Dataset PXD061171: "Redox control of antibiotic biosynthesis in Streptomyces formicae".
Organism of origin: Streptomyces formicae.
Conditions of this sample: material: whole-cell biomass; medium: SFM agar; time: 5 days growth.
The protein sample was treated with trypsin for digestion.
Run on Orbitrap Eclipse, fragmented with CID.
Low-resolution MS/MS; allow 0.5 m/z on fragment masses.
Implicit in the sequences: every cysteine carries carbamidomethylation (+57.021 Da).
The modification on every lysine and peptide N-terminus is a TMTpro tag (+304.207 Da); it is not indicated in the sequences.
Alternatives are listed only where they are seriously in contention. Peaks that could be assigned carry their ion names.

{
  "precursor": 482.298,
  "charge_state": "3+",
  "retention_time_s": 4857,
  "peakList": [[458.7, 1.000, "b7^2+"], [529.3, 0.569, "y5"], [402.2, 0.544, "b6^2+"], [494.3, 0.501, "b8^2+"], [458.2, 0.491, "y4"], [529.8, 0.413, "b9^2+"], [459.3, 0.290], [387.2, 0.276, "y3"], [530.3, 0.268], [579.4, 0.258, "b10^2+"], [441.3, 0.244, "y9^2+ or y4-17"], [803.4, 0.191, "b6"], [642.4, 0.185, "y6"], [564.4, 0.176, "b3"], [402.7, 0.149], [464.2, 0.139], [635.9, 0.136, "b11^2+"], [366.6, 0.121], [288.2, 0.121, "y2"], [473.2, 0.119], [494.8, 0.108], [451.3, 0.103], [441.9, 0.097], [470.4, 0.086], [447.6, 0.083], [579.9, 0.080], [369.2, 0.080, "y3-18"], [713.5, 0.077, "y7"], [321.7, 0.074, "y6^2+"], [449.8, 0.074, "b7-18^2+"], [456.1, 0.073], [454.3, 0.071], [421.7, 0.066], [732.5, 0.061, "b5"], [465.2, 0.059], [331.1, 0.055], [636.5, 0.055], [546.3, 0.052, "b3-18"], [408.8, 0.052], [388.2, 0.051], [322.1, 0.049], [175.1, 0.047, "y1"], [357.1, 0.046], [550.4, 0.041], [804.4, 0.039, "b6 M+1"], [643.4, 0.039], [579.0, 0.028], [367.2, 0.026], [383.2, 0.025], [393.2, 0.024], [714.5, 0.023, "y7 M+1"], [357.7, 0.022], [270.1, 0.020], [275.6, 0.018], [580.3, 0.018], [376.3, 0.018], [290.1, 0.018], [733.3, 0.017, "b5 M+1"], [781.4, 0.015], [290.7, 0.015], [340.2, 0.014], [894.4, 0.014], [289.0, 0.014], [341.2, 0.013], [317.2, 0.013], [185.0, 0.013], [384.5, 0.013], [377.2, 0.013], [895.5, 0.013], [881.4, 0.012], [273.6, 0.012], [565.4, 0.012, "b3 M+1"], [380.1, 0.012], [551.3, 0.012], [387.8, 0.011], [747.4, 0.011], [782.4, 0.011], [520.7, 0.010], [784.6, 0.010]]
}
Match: ASTPAALAAVLR (prob. 99%)
Chemical formula: C58[13C]7H114N16[15N]2O18 | Theoretical neutral mass: 1443.8734 Da | Intensity explained: 67% | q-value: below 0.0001 | Organism: Streptomyces formicae | Neutral mass: 1443.872 Da